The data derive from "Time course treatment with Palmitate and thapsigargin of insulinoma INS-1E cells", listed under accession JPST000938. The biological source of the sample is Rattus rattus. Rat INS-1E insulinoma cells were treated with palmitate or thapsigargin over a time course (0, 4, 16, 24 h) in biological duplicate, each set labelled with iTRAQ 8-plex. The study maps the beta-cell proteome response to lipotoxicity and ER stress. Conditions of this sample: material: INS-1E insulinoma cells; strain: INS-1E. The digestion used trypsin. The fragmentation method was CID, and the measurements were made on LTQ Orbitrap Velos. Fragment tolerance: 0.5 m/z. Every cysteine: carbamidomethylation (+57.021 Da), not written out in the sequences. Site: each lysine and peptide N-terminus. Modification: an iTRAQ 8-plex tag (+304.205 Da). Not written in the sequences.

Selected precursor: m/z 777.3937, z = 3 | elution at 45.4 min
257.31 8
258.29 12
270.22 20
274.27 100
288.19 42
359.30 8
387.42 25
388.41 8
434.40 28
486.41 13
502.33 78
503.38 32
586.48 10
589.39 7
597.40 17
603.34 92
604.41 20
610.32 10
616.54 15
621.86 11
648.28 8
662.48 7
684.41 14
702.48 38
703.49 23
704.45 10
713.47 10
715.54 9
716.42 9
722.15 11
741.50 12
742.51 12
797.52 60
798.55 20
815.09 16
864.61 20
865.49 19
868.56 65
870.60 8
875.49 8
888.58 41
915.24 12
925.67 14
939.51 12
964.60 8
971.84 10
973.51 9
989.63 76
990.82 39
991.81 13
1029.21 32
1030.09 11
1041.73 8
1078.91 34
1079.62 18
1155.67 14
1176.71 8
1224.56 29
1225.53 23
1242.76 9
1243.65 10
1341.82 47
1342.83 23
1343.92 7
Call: EYSIAGDDSVTEGVTDLVR
Confidence: 99%
Competing matches: none in contention
Modifications: only the fixed ones
Formula: C92[13C]7H160N25[15N]O38
From protein: Small G protein signaling modulator 3 (Sgsm3, Q6P6R7)
Assigned peaks: 257.31: y2-NH3, 274.27: y2, 387.42: y3, 388.41: y3 13C, 434.40: b1, 486.41: y9-H2O²⁺, 502.33: y4, 503.38: y4 13C, 586.48: y5-NH3, 597.40: b2, 603.34: y5, 604.41: y5 13C, 621.86: b9²⁺, 662.48: b10-H2O²⁺, 684.41: b3, 702.48: y6, 722.15: b11²⁺, 741.50: y7-H2O, 742.51: y7-NH3, 797.52: b4, 798.55: b4 13C, 815.09: b13²⁺ or y16-H2O²⁺, 864.61: b14²⁺, 868.56: b5, 870.60: y8-H2O, 888.58: y8, 915.24: b15²⁺, 925.67: b6, 989.63: y9, 990.82: y9 13C, 1029.21: b17²⁺, 1078.91: b18²⁺, 1155.67: b8, 1242.76: b9, 1341.82: b10, 1342.83: b10 13C